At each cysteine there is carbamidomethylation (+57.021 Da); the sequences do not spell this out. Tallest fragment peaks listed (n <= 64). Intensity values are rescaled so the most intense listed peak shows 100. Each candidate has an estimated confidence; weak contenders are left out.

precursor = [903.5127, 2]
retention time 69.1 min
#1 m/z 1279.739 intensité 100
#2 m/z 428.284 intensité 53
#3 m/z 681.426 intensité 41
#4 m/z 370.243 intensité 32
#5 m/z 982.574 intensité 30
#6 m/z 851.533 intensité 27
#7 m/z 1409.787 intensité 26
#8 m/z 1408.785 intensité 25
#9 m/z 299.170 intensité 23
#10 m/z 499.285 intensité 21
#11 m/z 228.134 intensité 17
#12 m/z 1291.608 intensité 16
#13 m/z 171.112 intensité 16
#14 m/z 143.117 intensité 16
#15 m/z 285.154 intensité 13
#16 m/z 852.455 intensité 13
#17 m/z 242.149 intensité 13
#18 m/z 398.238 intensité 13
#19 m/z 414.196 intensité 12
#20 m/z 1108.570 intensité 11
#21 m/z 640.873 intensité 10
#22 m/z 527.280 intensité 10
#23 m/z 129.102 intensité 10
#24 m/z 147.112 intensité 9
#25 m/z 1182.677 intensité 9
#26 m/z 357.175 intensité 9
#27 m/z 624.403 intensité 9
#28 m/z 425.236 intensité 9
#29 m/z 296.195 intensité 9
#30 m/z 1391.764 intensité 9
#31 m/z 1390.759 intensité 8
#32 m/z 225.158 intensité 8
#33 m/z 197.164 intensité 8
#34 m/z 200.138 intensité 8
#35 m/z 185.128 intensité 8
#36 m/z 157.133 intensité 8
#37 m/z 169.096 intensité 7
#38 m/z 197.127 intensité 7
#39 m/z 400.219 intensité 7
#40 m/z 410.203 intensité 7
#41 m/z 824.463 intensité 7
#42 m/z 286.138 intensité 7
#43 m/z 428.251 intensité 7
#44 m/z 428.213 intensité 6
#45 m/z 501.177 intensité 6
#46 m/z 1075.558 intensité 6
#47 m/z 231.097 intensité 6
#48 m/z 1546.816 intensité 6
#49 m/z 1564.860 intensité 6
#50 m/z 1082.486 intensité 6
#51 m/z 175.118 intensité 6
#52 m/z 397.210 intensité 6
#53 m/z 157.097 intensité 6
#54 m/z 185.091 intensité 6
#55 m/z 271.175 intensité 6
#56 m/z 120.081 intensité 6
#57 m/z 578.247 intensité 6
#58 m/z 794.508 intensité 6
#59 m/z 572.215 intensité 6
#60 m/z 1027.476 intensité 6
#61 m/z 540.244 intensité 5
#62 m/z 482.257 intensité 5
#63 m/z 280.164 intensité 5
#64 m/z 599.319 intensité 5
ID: GIAGVEPSIMGIGPVPAIK (0.99)
Mods: none
Elemental formula: C82H140N20O23S
Calculated mass: 1805.0121 Da
Mass error: -0.7 ppm
Share of listed intensity explained: 73%
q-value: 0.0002
Protein: 3-ketoacyl-CoA thiolase, mitochondrial-like (LOC116307168, A0A6P8J7X2)
Residues whose order the peaks leave open: G1-I2, S8-I9, P14-V15, P16-A17
Identified fragments: 1279.739 [y(13)], 428.284 [y(4)], 681.426 [y(7)], 370.243 [a(5)], 982.574 [y(10)], 851.533 [y(9)], 1409.787 [y(14)+i], 1408.785 [y(14)], 299.170 [b(4)], 499.285 [a(6)], 228.134 [internal-AGV], 171.112 [b(2)], 143.117 [a(2)], 242.149 [b(3)], 398.238 [b(5)], 527.280 [b(6)], 129.102 [y(1)-18], 147.112 [y(1)], 1182.677 [y(12)], 357.175 [internal-AGVE], 624.403 [y(6)], 1391.764 [y(14)-17], 1390.759 [y(14)-18], 185.128 [internal-IA], 157.133 [internal-IA-28], 169.096 [internal-PA], 197.127 [internal-PV], 286.138 [internal-GVE], 1546.816 [b(17)], 1564.860 [y(16)], 157.097 [internal-GV], 185.091 [internal-PS], 271.175 [a(4)], 794.508 [y(8)], 599.319 [internal-PSIMGI]

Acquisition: Sample source (organism): Actinia fragacea. Experimental condition: extract: SDT buffer protein extract, trypsin digest. Proteins were cut into peptides with trypsin. Spectra from Q Exactive HF.